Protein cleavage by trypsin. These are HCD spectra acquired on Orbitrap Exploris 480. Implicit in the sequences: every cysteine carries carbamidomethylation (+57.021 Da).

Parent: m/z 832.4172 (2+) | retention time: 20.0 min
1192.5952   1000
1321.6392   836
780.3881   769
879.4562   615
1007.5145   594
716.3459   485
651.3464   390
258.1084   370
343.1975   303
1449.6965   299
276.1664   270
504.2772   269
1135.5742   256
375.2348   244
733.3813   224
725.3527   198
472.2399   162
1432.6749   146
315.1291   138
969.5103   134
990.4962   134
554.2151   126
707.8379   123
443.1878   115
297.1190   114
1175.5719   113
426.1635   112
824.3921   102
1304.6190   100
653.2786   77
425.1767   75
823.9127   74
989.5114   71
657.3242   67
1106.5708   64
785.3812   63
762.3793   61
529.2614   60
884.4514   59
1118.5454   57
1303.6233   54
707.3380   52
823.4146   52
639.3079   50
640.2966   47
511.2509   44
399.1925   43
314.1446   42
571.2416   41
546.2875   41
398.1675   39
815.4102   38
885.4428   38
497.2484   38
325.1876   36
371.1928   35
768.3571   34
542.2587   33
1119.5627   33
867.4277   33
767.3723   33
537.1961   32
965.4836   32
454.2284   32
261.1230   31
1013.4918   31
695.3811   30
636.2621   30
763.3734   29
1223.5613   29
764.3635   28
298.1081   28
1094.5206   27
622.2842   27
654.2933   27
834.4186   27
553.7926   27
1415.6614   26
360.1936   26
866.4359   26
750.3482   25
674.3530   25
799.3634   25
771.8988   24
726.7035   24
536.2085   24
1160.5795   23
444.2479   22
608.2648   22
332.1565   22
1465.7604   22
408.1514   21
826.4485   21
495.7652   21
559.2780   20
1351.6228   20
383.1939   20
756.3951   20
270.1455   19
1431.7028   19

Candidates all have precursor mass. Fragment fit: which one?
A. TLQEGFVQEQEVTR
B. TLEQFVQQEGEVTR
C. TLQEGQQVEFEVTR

(C)
b and y ions matched to peaks: 12 for A, 8 for B and 19 for C.

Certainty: 0.99
Annotation:
QE internal	258.1084
y2	276.1664
QEG-H2O internal	297.1190
GQQ internal	314.1446
QEG internal	315.1291
b3-H2O	325.1876
b3	343.1975
LQE internal	371.1928
y3	375.2348
QEGQ internal	443.1878
a4	444.2479
b4-H2O	454.2284
b4	472.2399
y4	504.2772
b5-H2O	511.2509
b5	529.2614
b6-H2O	639.3079
b6-NH3	640.2966
y5	651.3464
b6	657.3242
y12-H2O++	716.3459
y12++	725.3527
y6-H2O	762.3793
b7-H2O	767.3723
b7-NH3	768.3571
y6	780.3881
b7	785.3812
precursor-H2O++	823.4146
precursor-H2O++ iso1	823.9127
b8-H2O	866.4359
b8-NH3	867.4277
y7	879.4562
b8	884.4514
y8-H2O	989.5114
y8-NH3	990.4962
y8	1007.5145
b9	1013.4918
y9-NH3	1118.5454
y9	1135.5742
y10-NH3	1175.5719
y10	1192.5952
y11-H2O	1303.6233
y11-NH3	1304.6190
y11	1321.6392
y12-NH3	1432.6749
y12	1449.6965
Further peaks fit a co-eluting peptide: QWQEEMTSESLAAR, 2+, precursor 833.38. Ions: y7 733.3813, y10 1094.5206, y11 1223.5613, y12 1351.6228